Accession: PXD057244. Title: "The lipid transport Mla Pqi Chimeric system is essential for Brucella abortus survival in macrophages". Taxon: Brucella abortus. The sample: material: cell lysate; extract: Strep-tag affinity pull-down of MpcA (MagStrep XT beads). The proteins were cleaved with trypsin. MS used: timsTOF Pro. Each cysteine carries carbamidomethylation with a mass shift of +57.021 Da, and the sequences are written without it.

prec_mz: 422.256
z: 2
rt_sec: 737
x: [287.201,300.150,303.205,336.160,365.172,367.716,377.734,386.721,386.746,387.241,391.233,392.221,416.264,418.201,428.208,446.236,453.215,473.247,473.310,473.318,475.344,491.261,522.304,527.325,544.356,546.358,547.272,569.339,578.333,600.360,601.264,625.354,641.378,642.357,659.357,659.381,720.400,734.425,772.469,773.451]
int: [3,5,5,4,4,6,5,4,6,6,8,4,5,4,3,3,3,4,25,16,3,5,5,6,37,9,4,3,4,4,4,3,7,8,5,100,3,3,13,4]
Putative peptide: ALDAGIKR
Match confidence: 0.99
Other possibilities: none
Mods: none
Molecular formula: C36H66N12O11
Monoisotopic mass: 842.4974 Da
Cleavages seen: 5 of 7
Peaks accounted for:
| m/z | ion |
|---|---|
| 300.15 | b3 |
| 377.73 | y7-H2O(2+) |
| 428.21 | b5 |
| 473.32 | y4 |
| 527.33 | y5-NH3 |
| 544.36 | y5 |
| 641.38 | y6-H2O |
| 642.36 | y6-NH3 |
| 659.38 | y6 |
| 772.47 | y7 |